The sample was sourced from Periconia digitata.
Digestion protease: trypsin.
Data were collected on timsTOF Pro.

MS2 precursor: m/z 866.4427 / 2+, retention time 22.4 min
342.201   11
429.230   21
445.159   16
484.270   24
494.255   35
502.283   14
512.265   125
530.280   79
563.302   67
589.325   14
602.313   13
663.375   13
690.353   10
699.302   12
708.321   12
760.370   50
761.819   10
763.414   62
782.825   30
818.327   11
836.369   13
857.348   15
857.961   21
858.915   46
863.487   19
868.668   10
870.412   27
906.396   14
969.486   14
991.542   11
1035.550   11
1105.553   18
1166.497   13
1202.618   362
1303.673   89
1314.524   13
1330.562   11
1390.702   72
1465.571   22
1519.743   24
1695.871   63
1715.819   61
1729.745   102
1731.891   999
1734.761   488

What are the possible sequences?
VIESTPDQVTVSETVK
P(correct): 99%

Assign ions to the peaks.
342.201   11 [b3]
429.230   21 [b4]
445.159   16 [unknown]
484.270   24 [unknown]
494.255   35 [unknown]
502.283   14 [a5]
512.265   125 [b5-H2O]
530.280   79 [b5]
563.302   67 [y5]
589.325   14 [unknown]
602.313   13 [unknown]
663.375   13 [unknown]
690.353   10 [unknown]
699.302   12 [unknown]
708.321   12 [unknown]
760.370   50 [y14++]
761.819   10 [unknown]
763.414   62 [y7]
782.825   30 [unknown]
818.327   11 [unknown]
836.369   13 [unknown]
857.348   15 [unknown]
857.961   21 [unknown]
858.915   46 [unknown]
863.487   19 [unknown]
868.668   10 [unknown]
870.412   27 [b8]
906.396   14 [unknown]
969.486   14 [b9]
991.542   11 [unknown]
1035.550   11 [unknown]
1105.553   18 [y10]
1166.497   13 [unknown]
1202.618   362 [y11]
1303.673   89 [y12]
1314.524   13 [unknown]
1330.562   11 [unknown]
1390.702   72 [y13]
1465.571   22 [unknown]
1519.743   24 [y14]
1695.871   63 [unknown]
1715.819   61 [unknown]
1729.745   102 [unknown]
1731.891   999 [parent]
1734.761   488 [unknown]

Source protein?
RRM domain-containing protein (PDIGIT_LOCUS11785, A0A9W4UNQ6), residues 462 to 477.

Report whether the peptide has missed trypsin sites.
Zero.

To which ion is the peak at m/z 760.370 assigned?
Peak m/z 760.370 -> y14++: the last 14 residues (ESTPDQVTVSETVK), charge 2+.

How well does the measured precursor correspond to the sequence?
By calculation the m/z is 866.4542, which means an error of -13.3 ppm.